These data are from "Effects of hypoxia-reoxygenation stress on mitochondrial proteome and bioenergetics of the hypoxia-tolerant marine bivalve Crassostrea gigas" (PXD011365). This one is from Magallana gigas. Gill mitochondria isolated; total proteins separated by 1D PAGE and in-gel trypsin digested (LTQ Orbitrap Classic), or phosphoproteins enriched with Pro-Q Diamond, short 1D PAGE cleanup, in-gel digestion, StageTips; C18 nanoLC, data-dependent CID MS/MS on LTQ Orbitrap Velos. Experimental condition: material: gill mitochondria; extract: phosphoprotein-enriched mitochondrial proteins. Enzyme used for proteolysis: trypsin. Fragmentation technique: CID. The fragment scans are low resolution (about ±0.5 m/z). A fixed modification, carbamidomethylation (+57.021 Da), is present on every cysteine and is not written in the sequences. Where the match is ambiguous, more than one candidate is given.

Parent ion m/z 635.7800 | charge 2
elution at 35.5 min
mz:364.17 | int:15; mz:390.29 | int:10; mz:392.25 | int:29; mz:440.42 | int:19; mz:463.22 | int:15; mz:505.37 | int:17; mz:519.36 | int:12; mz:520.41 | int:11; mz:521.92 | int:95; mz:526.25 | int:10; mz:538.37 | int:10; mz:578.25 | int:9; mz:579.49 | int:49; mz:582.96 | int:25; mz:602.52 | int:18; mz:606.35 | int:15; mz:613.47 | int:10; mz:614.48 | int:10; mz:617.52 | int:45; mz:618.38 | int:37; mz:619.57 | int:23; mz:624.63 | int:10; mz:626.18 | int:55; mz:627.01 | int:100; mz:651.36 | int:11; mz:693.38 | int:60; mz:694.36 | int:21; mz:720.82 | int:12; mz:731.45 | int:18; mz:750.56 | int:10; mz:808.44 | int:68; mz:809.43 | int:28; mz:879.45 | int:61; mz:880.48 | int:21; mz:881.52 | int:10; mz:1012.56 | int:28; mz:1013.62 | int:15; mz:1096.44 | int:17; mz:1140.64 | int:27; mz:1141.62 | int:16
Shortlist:
  (+42.01)-ADYADSTSKDR, firm, 99%
Modifications: acetylation on the N-terminus
Mass error: -1.5 ppm
Matched intensity: 60%
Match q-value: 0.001
Residues whose order the peaks leave open: S8-D10
Fragment annotation: {"505.37": "y4", "606.35": "y5", "693.38": "y6", "808.44": "y7", "879.45": "y8", "440.42": "y8^2+", "521.92": "y9^2+", "579.49": "y10^2+", "392.25": "b3", "463.22": "b4", "578.25": "b5", "1096.44": "b10", "364.17": "a3", "627.01": "precursor-H2O^2+", "694.36": "y6 13C", "809.43": "y7 13C", "880.48": "y8 13C"}